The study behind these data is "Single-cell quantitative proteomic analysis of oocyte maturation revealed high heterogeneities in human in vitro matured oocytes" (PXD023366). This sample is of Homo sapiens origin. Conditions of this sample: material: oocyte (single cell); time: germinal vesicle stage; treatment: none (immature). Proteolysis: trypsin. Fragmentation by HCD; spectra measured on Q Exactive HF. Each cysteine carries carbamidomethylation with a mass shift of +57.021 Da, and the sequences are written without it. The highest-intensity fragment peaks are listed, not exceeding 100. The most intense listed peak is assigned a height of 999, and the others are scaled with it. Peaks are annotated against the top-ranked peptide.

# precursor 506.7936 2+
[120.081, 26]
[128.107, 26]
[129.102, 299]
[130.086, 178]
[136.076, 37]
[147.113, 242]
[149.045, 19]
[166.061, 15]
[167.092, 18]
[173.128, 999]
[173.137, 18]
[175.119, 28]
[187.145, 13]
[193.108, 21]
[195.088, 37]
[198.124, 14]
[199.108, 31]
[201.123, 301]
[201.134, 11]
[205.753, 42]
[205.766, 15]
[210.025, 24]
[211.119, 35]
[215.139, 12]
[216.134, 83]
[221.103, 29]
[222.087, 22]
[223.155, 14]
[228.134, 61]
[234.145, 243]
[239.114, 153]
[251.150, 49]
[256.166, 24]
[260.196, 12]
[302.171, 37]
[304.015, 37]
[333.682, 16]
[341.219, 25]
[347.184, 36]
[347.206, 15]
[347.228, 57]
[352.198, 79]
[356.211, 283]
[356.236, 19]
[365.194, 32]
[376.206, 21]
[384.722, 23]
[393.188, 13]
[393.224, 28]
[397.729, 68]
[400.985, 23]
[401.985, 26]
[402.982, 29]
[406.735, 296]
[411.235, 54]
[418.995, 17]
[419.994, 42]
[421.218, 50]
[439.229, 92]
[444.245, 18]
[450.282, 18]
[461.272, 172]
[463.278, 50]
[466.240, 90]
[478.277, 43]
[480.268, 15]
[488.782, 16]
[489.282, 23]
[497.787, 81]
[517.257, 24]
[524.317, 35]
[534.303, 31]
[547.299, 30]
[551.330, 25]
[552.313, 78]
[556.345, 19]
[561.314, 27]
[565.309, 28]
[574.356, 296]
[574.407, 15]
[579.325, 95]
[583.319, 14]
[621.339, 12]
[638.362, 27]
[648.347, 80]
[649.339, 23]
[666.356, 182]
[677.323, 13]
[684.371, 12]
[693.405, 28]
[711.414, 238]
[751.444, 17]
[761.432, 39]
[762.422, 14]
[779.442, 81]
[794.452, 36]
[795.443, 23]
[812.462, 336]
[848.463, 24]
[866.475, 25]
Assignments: 147.113 y1; 234.145 y2; 347.228 y3; 461.272 y4; 574.356 y5; 711.414 y6; 356.211 y6++; 812.462 y7; 406.735 y7++; 463.278 y8++; 201.123 b2; 302.171 b3; 439.229 b4; 552.313 b5; 666.356 b6; 333.682 b6++; 779.442 b7; 866.475 b8; 129.102 y1-H2O; 130.086 y1-NH3; 216.134 y2-H2O; 444.245 y4-NH3; 556.345 y5-H2O; 693.405 y6-H2O; 347.206 y6-H2O++; 794.452 y7-H2O; 795.443 y7-NH3; 397.729 y7-H2O++; 421.218 b4-H2O; 534.303 b5-H2O; 648.347 b6-H2O; 761.432 b7-H2O; 848.463 b8-H2O; 173.128 a2; 411.235 a4; 524.317 a5; 638.362 a6; 751.444 a7; 497.787 precursor-H2O++; 187.145 internal-LT-CO; 211.119 internal-TH-CO; 215.139 internal-LT; 221.103 internal-TH-H2O; 223.155 internal-HL-CO; 228.134 internal-LN; 239.114 internal-TH; 251.150 internal-HL; 341.219 internal-LNL; 352.198 internal-LTH; 365.194 internal-HLN; 466.240 internal-THLN; 478.277 internal-HLNL
Rank 1: SLTHLNLSK
ID confidence: 0.99
Other possibilities: none
Matched intensity: 84%; Cleavages seen: 8 of 8; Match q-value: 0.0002; Species: Homo sapiens; Neutral mass: 1011.573 Da; Order taken from the database: none